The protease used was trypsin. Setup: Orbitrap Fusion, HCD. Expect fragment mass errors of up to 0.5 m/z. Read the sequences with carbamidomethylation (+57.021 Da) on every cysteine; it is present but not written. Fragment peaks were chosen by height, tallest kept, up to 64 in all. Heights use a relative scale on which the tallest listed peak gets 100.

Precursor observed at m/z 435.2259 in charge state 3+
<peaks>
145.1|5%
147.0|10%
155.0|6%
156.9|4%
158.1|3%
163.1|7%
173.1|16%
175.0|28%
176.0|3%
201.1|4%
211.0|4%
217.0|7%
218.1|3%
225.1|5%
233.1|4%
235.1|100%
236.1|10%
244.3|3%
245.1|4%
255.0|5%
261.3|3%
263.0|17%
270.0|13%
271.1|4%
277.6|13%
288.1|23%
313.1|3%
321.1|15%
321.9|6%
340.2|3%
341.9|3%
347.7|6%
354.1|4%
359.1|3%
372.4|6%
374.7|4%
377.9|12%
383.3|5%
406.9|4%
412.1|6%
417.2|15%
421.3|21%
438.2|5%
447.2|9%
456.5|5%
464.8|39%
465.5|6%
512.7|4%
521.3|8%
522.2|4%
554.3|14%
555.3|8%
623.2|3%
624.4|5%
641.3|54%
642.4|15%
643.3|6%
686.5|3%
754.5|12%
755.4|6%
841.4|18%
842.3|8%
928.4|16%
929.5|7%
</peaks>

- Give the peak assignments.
  y1+ +R 175.0 | y2+ +L 288.1 | y3+ +E 417.2 | y4+ +H 554.3 | y4++ 277.6 | y5+ +S 641.3 | y5++ 321.1 | y6+ +I 754.5 | y6++ 377.9 | y7+ +S 841.4 | y7++ 421.3 | y8+ +S 928.4 | y8++ 464.8 | y9++ +I 521.3 | b2+ +DF 263.0 | y5-H2O+ 623.2 | b2-H2O+ 245.1 | a2+ 235.1 | y5+ isotope 642.4 | y6+ isotope 755.4 | y7+ isotope 842.3 | y8+ isotope 929.5

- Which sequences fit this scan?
  DFISSISHELR, confident, 99%

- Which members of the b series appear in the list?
  b2.